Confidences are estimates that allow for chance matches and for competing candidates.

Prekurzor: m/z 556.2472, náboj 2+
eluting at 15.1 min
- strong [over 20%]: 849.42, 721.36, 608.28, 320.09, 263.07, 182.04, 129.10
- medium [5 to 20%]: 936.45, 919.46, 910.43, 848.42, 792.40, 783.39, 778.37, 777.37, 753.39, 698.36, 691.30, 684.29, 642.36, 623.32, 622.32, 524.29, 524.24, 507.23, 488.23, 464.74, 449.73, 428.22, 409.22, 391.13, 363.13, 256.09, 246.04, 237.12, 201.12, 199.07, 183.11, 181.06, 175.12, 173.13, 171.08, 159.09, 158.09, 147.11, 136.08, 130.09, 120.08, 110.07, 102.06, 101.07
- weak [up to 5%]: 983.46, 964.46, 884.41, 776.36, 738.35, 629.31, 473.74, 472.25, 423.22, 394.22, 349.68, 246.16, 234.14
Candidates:
#1 DM[Oxidation]GALTC[Carbamidomethyl]TAR	confident
Mods: oxidation on M2 and carbamidomethylation on C7 | Elemental formula: C42H74N14O17S2 | Error: +0.1 ppm | Explained intensity: 41% | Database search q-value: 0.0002 | Taxon: Homo sapiens | Precursor neutral mass: 1110.480 Da | Order taken from the database: D1-M2, C7-T8
Fragment assignments:
- 158.09: y1-NH3
- 175.12: y1
- 199.07: b2-CH4SO
- 246.16: y2
- 256.09: b3-CH4SO
- 263.07: b2
- 320.09: b3
- 363.13: a4
- 391.13: b4
- 507.23: y4
- 608.28: y5
- 721.36: y6
- 792.40: y7
- 849.42: y8

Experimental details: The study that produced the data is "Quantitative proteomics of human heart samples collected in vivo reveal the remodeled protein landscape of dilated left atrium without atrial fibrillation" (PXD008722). Organism: Homo sapiens. Recorded for this sample: material: right atrium biopsy; clinical group: mitral valve regurgitation; fraction: 3. Digestion protease: trypsin. Peptides were fragmented with HCD and the spectra were recorded on Q Exactive.